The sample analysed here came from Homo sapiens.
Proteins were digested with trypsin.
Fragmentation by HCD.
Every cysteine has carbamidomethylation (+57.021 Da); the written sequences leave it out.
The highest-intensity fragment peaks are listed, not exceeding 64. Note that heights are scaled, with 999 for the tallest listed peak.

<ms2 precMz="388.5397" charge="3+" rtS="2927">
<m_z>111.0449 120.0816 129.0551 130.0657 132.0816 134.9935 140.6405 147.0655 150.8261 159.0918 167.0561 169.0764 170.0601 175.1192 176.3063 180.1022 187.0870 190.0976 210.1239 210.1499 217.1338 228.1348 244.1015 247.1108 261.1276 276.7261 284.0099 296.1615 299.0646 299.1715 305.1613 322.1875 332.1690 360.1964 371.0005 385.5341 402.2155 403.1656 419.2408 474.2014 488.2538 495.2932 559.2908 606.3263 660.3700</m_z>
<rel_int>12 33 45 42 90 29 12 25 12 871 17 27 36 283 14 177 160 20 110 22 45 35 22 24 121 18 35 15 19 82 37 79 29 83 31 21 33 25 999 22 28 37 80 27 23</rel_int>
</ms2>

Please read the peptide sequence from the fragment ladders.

The 3+ precursor at m/z 388.5397 corresponds to a neutral mass of 1162.597 Da.

Stepping through the y ions from the C-terminus, beginning from water plus a proton (19.018):
y1 175.1192: +156.1014 = R
y2 322.1875: +147.0683 = F
y3 419.2408: +97.0533 = P
Interval from the last y ion to the full peptide (MH+): 744.36 = a gap, not read here

b series (read from the N-terminus; start 1.007, a proton):
b2 261.1276: +260.1203 = a gap that fits L/I + M(+15.99), or P + Y (order open)
b3 360.1964: +99.0688 = V
b4 488.2538: +128.0574 = Q
b5 559.2908: +71.0370 = A

Joining the ladders at b 559.2908 and y 419.2408: 186.08 = W

What the steps support is [260.1203]VQAWPFR; they leave the rest open.

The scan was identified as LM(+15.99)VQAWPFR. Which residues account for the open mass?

260.1203 Da is LM(+15.99), whose residues add up to 260.119.
Its calculated mass is 1162.596 Da, and the precursor gives 1162.597.

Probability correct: 99%
Identified fragments:
120.0816,immonium F
159.0918,immonium W
175.1192,y1
210.1239,y3++
228.1348,VQ internal
247.1108,M(+15.99)V internal
261.1276,b2
299.1715,VQA internal
305.1613,y2-NH3
322.1875,y2
360.1964,b3
402.2155,y3-NH3
419.2408,y3
488.2538,b4
495.2932,b5-CH4SO
559.2908,b5